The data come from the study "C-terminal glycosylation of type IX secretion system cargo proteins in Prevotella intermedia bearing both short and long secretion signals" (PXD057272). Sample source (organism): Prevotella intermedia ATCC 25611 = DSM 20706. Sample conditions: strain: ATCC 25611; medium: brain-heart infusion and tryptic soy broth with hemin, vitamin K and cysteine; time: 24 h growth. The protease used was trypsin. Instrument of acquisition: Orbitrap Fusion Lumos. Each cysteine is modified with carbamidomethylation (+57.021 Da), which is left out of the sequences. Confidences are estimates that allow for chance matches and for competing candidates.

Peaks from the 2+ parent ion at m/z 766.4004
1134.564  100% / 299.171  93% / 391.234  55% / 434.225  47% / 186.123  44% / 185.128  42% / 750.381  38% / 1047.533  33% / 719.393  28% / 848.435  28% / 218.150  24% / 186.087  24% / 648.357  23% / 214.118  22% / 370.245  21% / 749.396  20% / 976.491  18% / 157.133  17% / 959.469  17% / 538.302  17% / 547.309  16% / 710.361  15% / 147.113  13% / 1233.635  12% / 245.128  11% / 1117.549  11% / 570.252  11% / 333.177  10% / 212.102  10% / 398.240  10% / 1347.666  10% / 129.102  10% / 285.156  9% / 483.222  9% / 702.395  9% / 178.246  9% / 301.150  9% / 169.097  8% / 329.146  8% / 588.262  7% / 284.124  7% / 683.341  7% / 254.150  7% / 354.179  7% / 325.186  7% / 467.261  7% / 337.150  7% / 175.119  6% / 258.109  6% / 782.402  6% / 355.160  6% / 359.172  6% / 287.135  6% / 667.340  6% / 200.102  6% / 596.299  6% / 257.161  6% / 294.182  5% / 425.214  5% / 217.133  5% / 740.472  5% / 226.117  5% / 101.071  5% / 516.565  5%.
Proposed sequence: IANVSAQEATITDAK
Match probability: 0.99
Modifications: none | Share of listed intensity explained: 70% | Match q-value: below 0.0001 | Observed mass: 1530.786 Da
Labelled peaks: {"imm(Q)": 101.07, "y1-18": 129.10, "y1": 147.11, "a2": 157.13, "b2": 185.13, "int AN": 186.09, "int NV-28": 186.12, "int AQ": 200.10, "int NV": 214.12, "y2": 218.15, "int QE": 258.11, "int ANV": 285.16, "int SAQ": 287.14, "b3": 299.17, "int NVS": 301.15, "int AQE": 329.15, "y3": 333.18, "a4": 370.25, "b4": 398.24, "y4": 434.23, "b5-18": 467.26, "b6-18": 538.30, "y5": 547.31, "y6": 648.36, "b7-17": 667.34, "y7": 719.39, "y8": 848.44, "y9-17": 959.47, "y9": 976.49, "y10": 1047.53, "y11": 1134.56, "y12": 1233.64, "y13": 1347.67}